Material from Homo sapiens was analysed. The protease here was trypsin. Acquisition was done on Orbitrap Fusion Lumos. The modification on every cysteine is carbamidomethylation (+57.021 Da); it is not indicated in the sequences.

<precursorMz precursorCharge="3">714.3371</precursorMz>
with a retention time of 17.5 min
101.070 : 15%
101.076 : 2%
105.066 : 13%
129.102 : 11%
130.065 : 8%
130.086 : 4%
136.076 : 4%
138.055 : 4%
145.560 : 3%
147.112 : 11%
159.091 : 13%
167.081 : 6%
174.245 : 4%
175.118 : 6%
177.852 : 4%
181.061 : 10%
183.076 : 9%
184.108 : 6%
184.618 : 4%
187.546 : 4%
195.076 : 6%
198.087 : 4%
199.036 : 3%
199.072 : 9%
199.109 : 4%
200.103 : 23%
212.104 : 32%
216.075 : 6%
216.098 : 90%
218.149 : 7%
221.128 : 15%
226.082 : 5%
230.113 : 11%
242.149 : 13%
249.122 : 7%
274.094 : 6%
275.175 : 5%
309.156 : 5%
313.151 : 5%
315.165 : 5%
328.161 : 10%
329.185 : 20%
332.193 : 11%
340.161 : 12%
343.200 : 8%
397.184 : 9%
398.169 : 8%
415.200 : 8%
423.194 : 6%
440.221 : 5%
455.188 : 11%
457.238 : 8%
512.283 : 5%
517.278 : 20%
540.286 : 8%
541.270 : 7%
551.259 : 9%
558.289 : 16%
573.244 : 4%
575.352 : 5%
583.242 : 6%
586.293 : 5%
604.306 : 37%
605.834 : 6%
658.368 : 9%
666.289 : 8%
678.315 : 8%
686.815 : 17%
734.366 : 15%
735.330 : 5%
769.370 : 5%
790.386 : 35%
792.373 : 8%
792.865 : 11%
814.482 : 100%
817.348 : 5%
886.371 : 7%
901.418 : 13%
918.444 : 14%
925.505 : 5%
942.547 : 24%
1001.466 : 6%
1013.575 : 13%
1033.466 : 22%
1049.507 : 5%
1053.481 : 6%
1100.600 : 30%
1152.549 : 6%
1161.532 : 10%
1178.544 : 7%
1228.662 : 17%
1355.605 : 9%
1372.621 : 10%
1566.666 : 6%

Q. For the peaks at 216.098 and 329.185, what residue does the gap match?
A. The peaks are 113.087 apart, matching leucine or isoleucine (L/I) with residue mass 113.084.

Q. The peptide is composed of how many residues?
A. A total of 19 residues.

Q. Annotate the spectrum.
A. {"y1 +K": 147.112, "y2 +A": 218.149, "y3 +N": 332.193, "y5 +GQ": 517.278, "y6 +S": 604.306, "y7 +W": 790.386, "y8 +Q": 918.444, "y9 +D": 1033.466, "y10 +Q": 1161.532, "y12 +PN": 1372.621, "y12++": 686.815, "y14++ +PN": 792.373, "b2 +SQ": 216.098, "b3 +I": 329.185, "b4 +Q": 457.238, "b5 +T": 558.289, "b7 +PN": 769.370, "y1-H2O": 129.102, "y1-NH3": 130.086, "y3-NH3": 315.165, "y6-H2O": 586.293, "y8-NH3": 901.418, "y12-NH3": 1355.605, "y12-NH3++": 678.315, "y13-NH3++": 735.330, "y14-NH3": 1566.666, "b2-H2O": 198.087, "b2-NH3": 199.072, "b4-NH3": 440.221, "b5-H2O": 540.286, "b5-NH3": 541.270, "internal-PN-CO": 184.108, "internal-TP": 199.109, "internal-PN": 212.104, "internal-QT": 230.113, "internal-QI": 242.149, "internal-PNP": 309.156, "internal-TPN": 313.151, "internal-PNQ": 340.161, "internal-IQT": 343.200, "internal-PNQD": 455.188, "internal-PNPNQ": 551.259, "internal-PNPNQD": 666.289, "imm. Q": 101.070, "imm. W": 159.091}

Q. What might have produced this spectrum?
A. SQIQTPNPNQDQWSGQNAK (very strong)

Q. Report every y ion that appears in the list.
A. y1, y2, y3, y5, y6, y7, y8, y9, y10, y12 and y14.

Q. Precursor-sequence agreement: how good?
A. Taking 714.3384 as the calculated m/z, the error equals -1.8 ppm.